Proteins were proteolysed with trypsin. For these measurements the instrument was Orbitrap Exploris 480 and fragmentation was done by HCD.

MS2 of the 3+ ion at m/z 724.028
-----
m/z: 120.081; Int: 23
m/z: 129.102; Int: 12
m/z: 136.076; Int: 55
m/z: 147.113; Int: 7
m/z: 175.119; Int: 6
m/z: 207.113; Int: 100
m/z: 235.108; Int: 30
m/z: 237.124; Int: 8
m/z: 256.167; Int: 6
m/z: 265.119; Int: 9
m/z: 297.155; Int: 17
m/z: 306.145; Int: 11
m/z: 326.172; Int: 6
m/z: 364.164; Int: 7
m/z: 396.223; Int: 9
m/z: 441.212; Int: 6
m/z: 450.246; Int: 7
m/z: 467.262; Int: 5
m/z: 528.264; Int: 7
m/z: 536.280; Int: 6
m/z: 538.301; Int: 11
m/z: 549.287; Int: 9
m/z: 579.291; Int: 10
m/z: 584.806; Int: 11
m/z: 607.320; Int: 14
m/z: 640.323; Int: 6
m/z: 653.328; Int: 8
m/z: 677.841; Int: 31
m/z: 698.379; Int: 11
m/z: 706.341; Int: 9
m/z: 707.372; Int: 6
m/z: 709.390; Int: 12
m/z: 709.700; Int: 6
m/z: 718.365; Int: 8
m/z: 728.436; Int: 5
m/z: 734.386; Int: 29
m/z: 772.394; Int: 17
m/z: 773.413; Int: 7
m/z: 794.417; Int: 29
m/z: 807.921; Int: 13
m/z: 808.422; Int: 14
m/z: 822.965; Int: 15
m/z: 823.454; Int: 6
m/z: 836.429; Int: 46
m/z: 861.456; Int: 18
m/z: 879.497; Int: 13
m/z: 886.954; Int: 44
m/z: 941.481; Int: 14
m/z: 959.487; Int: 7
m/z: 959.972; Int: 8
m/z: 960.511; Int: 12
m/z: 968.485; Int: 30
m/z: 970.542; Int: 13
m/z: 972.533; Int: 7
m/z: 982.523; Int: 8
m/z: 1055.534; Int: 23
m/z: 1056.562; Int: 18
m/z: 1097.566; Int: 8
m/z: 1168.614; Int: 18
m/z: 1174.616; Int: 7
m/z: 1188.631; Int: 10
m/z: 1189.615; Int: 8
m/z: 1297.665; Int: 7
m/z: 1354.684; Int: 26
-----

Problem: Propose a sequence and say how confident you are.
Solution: SFYTGFLGELNFSKEQFR (firm, 99%)

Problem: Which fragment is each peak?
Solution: imm F (120.081), imm Y (136.076), y(1) (175.119), a(2) (207.113), b(2) (235.108), internal YT-CO (237.124), internal YT (265.119), internal TGF (306.145), y(3) (450.246), y(8)++ (528.264), y(4) (579.291), y(9)++ (584.806), y(10)-H2O++ (640.323), y(11)++ (677.841), y(12)++ (734.386), y(6) (794.417), y(13)++ (807.921), y(13)++ M+1 (808.422), y(14)++ (836.429), y(15)++ (886.954), y(7) (941.481), y(16)-H2O++ (959.487), y(16)-NH3++ (959.972), y(16)++ (968.485), y(8) (1055.534), y(9) (1168.614), y(10) (1297.665), y(11) (1354.684)

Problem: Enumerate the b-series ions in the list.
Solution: b2.

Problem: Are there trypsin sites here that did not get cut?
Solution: 1 missed, following K14.

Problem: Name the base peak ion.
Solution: Assignment for m/z 207.113: a(2), i.e. the first 2 residues (SF), charge 1+, minus CO.